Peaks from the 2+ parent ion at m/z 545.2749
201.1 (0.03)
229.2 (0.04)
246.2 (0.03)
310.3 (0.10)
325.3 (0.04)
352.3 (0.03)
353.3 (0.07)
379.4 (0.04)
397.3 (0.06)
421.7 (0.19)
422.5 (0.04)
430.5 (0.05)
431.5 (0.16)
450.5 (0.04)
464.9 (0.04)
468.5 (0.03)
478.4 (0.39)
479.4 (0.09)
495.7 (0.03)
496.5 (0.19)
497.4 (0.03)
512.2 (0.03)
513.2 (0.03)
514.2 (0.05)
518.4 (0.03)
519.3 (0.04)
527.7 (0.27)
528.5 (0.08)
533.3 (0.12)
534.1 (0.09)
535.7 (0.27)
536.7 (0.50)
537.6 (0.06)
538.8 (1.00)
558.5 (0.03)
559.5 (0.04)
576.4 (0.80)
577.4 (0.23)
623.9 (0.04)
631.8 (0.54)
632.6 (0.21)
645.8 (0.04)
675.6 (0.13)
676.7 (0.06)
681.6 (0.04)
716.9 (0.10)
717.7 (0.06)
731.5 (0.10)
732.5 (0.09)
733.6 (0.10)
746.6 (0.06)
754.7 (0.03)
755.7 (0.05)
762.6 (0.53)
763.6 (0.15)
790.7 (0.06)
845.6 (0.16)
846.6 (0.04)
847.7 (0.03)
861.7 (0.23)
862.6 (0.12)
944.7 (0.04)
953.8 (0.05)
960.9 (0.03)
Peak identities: 519.3 [y4], 576.4 [y5 +G], 675.6 [y6 +V], 762.6 [y7 +S], 861.7 [y8 +V], 431.5 [y8^2], 229.2 [b2 +EV], 558.5 [y5-H2O], 310.3 [b3-H2O], 397.3 [b4-H2O], 496.5 [b5-H2O], 536.7 [parent-H2O^2], 497.4 [b5-H2O M+1], 577.4 [y5 M+1], 676.7 [y6 M+1], 763.6 [y7 M+1], 862.6 [y8 M+1]
Candidate sequences: {"EVVSVGNEEK": "99%"}
Chemical formula: C45H76N12O19
Calculated mass: 1088.5350 Da
Precursor error: +0.3 ppm
Matched intensity: 40%
Bond coverage: 5 of 9
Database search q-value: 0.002
Residues the ladder does not order: E1-V2, N7-K10

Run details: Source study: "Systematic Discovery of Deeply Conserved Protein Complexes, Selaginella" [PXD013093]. Sample origin: Selaginella moellendorffii. Sample details: run type: fraction series; material: green tissue; extract: native protein extract, size exclusion chromatography; fraction: SEC fraction 20. Peptides were generated by digestion with trypsin. MS used: Orbitrap Fusion Lumos. Fragment m/z values are accurate only to about 0.5.